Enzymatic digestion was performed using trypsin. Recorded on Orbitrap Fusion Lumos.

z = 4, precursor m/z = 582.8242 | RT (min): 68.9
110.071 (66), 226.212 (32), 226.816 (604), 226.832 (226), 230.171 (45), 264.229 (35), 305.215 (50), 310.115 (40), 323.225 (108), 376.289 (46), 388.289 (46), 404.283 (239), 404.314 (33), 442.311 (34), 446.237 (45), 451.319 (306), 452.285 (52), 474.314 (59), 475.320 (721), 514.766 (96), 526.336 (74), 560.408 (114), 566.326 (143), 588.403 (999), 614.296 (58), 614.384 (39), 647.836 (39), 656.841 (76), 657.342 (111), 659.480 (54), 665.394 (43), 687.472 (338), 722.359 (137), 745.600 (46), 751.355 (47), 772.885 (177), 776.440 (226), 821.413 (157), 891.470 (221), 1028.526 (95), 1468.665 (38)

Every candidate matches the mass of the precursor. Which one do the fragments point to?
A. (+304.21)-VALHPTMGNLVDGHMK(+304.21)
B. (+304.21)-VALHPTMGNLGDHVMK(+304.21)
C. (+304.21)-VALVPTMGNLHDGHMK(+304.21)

The answer is C. Matched b and y ions per candidate: 7 for A, 4 for B and 14 for C.

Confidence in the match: secure
Peak assignments: 588.403 b3, 475.320 b2, 687.472 b4, 451.319 y1, 404.283 b1, 776.440 y4, 891.470 y5, 772.885 y11^2+, 821.413 y12^2+, 722.359 y10^2+, 560.408 a3, 657.342 y9^2+ iso1, 514.766 y6^2+, 1028.526 y6, 656.841 y9^2+, 110.071 imm(H), 614.296 internal PTMGNL, 659.480 a4, 305.215 tag ion, 376.289 a1, 446.237 y5^2+, 310.115 internal HDG, 647.836 y9-H2O^2+